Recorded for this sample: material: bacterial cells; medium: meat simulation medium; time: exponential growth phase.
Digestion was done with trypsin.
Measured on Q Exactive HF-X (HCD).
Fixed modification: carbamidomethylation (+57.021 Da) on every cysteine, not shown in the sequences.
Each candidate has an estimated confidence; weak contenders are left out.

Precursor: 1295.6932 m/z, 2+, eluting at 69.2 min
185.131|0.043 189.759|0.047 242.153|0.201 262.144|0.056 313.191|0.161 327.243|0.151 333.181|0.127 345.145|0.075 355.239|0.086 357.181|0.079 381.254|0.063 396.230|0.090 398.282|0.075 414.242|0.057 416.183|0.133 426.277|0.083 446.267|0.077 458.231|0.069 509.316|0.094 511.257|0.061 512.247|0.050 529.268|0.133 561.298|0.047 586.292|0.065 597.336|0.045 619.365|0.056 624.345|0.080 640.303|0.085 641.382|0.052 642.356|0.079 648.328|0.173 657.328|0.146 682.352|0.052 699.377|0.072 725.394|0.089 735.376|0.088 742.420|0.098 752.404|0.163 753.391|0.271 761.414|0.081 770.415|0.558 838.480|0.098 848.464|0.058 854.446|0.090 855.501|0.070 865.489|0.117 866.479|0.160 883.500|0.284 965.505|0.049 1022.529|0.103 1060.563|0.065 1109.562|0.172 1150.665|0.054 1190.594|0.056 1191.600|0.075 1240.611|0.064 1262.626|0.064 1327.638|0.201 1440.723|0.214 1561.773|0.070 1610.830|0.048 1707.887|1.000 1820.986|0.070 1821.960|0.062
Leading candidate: IAGIATNEIPGILSMSGGFISDIADK [secure, 99%]
Chemical formula: C114H188N28O38S
Monoisotopic mass: 2589.3360 Da
Precursor error: +13.8 ppm
Share of listed intensity explained: 76%
Backbone bonds with an ion: 19 of 25
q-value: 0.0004
Measured neutral mass: 2589.372 Da
Explained peaks: 262.144: y2 | 333.181: y3 | 446.267: y4 | 561.298: y5 | 648.328: y6 | 761.414: y7 | 965.505: y9 | 1022.529: y10 | 1109.562: y11 | 1240.611: y12 | 1327.638: y13 | 1440.723: y14 | 1610.830: y16 | 1707.887: y17 | 854.446: y17²⁺ | 1820.986: y18 | 185.131: b2 | 242.153: b3 | 355.239: b4 | 426.277: b5 | 770.415: b8 | 883.500: b9 | 1150.665: b12 | 509.316: b6-H2O | 624.345: b7-NH3 | 752.404: b8-H2O | 753.391: b8-NH3 | 865.489: b9-H2O | 866.479: b9-NH3 | 327.243: a4 | 398.282: a5 | 742.420: a8 | 855.501: a9 | 313.191: AGIA internal | 345.145: TNE internal | 357.181: NEI internal | 381.254: IPGI internal | 416.183: ATNE internal | 458.231: TNEI internal